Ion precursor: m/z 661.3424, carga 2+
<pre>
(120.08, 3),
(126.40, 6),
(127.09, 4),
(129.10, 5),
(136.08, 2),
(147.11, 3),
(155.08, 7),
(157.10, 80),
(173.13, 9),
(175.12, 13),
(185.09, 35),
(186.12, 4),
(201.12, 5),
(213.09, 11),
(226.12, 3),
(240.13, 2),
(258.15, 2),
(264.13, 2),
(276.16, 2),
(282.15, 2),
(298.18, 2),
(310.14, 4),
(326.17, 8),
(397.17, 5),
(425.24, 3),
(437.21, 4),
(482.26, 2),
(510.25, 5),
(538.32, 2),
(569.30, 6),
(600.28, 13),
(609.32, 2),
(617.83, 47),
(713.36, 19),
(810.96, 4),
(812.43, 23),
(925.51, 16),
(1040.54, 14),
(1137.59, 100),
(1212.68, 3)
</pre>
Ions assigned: 175.12 is y1 +R, 437.21 is y3 +FD, 600.28 is y4 +Y, 713.36 is y5 +L, 812.43 is y6 +V, 925.51 is y7 +I, 1040.54 is y8 +D, 1137.59 is y9 +P, 569.30 is y9++, 617.83 is y10++ +P, 185.09 is b2 +SP, 282.15 is b3 +P, 397.17 is b4 +D, 510.25 is b5 +I, 609.32 is b6 +V, 264.13 is b3-H2O, 157.10 is a2, 482.26 is a5, 213.09 is internal PD, 310.14 is internal PPD, 326.17 is internal PDI, 425.24 is internal PDIV, 538.32 is internal PDIVL, 120.08 is imm. F, 136.08 is imm. Y
Leading candidate: SPPDIVLYFDR
Confidence: almost certain, 99%
Other possibilities: none
PTMs: none | Molecular formula: C62H92N14O18 | Precursor error: -0.9 ppm | Share of listed intensity explained: 87% | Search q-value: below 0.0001 | Source protein: AIG1-type G domain-containing protein (AXG93_3296s1110, A0A176WM66) | Taxon: Marchantia polymorpha | Neutral mass: 1320.670 Da

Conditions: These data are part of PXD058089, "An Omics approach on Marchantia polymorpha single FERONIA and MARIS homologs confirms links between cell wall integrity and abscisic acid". The sample under study is from Marchantia polymorpha. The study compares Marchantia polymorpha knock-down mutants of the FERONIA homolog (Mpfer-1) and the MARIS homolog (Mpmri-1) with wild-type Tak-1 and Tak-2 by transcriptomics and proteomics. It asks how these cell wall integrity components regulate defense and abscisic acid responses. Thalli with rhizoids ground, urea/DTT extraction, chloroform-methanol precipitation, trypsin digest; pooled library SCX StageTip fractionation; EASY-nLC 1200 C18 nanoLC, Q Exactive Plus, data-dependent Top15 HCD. Sample details: run type: fraction series; material: thallus with rhizoids; pooled conditions: Tak-1, Tak-2, Mpfer-1, Mpmri-1; extract: strong cation exchange fractionation; fraction: SCX fraction 8. The peptides come from proteins digested with trypsin. MS2 spectra: HCD, acquired on Q Exactive Plus.